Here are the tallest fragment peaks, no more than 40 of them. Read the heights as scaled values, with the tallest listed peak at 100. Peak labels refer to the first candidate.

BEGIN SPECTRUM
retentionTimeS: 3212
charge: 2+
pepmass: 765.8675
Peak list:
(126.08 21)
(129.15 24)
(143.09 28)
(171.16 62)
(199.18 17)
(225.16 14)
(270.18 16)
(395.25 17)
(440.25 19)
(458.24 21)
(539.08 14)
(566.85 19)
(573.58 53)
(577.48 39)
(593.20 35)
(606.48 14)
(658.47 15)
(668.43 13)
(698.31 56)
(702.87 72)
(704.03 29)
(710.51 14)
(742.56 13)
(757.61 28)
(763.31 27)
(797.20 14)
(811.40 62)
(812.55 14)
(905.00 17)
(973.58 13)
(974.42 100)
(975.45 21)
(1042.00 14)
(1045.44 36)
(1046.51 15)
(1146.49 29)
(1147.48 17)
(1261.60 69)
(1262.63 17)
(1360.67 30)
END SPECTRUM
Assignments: 974.42 is y7, 1261.60 is y10, 811.40 is y6, 171.16 is b2, 698.31 is y5, 573.58 is y9 2+, 1045.44 is y8, 1360.67 is y11, 1146.49 is y9, 143.09 is a2, 458.24 is a5, 1147.48 is y9 iso1, 395.25 is y3, 1262.63 is y10 iso1, 270.18 is b3, 1046.51 is y8 iso1, 812.55 is y6 iso1
Call: VAVDTAYLC(cam)E(me)YRG
Conf.: 0.80
Competing matches: VAVDTAYLC(cam)EYR(me)G, probability 0.05
Same sequence; the site is what is uncertain.

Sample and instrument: Proteins were cut into peptides with trypsin. Instrument: Orbitrap Fusion, HCD. The fragment scans are low resolution (about ±0.5 m/z).